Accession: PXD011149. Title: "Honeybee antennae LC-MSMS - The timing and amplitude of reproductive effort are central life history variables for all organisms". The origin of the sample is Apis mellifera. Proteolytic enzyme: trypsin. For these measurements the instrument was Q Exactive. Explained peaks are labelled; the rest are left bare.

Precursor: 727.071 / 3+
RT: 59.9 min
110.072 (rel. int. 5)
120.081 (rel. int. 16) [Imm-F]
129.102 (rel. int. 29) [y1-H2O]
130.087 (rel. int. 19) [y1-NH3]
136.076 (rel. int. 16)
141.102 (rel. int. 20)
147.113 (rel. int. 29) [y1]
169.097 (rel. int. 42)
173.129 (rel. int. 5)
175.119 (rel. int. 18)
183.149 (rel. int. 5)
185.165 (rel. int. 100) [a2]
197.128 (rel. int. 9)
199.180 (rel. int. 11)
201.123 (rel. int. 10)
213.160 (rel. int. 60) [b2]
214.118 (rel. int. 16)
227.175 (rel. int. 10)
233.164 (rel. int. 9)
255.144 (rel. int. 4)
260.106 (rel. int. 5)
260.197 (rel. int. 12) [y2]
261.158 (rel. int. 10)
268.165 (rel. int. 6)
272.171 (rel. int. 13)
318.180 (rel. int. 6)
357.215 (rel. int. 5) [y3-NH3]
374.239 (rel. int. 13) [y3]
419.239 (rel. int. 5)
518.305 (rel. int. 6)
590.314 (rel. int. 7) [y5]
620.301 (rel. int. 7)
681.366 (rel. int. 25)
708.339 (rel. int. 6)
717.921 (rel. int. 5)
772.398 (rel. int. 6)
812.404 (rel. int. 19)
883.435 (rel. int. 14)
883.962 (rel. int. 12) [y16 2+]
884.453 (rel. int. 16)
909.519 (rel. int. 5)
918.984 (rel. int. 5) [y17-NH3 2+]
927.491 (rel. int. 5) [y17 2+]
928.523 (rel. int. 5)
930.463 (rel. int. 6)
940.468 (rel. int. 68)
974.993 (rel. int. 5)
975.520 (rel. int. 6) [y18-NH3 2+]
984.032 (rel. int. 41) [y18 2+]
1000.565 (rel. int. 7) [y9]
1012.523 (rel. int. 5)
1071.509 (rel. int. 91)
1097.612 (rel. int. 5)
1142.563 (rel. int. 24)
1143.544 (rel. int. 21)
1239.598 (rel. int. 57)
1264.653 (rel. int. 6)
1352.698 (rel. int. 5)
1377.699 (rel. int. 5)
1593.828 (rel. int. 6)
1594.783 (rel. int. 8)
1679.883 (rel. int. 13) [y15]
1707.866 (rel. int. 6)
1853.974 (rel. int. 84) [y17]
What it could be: {"VILSSSTSTFRPSLLSENLK": 0.90}
Calculated monoisotopic mass: 2178.1896 Da
Bonds covered: 9 of 19
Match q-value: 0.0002
Protein: Lambda crystallin-like protein (406119, A0A7M6UCJ0)
Precursor neutral mass: 2178.191 Da
Stretches of unproven order: V1-I2, S6-R11, P12-L15, S16-E17
Looks chimeric with: VNPAMGAMYVFPR [z=2] - y1 175.119, b2 214.118, y2 272.171, y3 419.239, y4 518.305, y8 940.468, y9 1071.509, y11 1239.598